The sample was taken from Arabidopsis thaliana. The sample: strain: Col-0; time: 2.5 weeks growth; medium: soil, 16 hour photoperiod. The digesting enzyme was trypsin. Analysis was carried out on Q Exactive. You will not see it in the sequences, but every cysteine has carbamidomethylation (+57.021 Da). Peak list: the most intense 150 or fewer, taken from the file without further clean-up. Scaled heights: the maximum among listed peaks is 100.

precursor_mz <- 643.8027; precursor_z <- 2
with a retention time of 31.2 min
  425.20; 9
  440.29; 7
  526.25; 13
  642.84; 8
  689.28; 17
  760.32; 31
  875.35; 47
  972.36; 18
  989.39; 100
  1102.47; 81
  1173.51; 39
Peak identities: 526.25 = y4; 689.28 = y5; 760.32 = y6; 875.35 = y7; 972.36 = y8-NH3; 989.39 = y8; 1102.47 = y9; 1173.51 = y10
Likeliest peptide: LALNDAM(diox)TYDK (90%)
Modified residues: dioxidation on M7; Chemical formula: C54H87N13O21S; Monoisotopic mass: 1285.5860 Da; Precursor error: +3.8 ppm; Order not shown by the fragments: T8-K11